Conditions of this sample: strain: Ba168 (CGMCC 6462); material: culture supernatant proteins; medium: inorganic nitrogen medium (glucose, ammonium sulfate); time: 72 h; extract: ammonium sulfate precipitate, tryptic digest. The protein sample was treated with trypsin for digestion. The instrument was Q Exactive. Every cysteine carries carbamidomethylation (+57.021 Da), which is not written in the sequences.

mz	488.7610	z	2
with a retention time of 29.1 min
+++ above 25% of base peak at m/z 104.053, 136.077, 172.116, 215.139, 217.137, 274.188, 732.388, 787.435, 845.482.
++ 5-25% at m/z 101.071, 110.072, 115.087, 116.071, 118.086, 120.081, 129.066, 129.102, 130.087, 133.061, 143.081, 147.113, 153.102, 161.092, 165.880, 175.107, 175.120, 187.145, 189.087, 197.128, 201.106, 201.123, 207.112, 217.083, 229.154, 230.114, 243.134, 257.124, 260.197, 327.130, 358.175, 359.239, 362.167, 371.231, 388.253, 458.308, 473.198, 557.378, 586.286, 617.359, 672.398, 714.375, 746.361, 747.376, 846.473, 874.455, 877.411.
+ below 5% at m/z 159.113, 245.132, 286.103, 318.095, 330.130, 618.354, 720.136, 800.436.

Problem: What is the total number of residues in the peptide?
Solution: Length: 8 residues.

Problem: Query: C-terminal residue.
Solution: Lysine [K].

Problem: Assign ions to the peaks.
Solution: 147.113 is y1, 260.197 is y2, 388.253 is y3, 617.359 is y5, 732.388 is y6, 845.482 is y7, 245.132 is b2, 129.102 is y1-H2O, 130.087 is y1-NH3, 371.231 is y3-NH3, 714.375 is y6-H2O, 217.137 is a2, 473.198 is internal-DTQQ, 101.071 is imm Q, 104.053 is imm M

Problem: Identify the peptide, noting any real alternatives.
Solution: MLDTQQIK - very strong, 99%

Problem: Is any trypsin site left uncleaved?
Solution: No.

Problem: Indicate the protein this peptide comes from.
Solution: 3-hydroxyacyl-[acyl-carrier-protein] dehydratase FabZ (fabZ, A0A0D7XMY2), residues 1 to 8.

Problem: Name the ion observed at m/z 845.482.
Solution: That's y7 at m/z 845.482, in other words the last 7 residues (LDTQQIK), charge 1+.

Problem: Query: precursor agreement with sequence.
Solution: That is an error of +1.6 ppm, since the calculated m/z is 488.7602.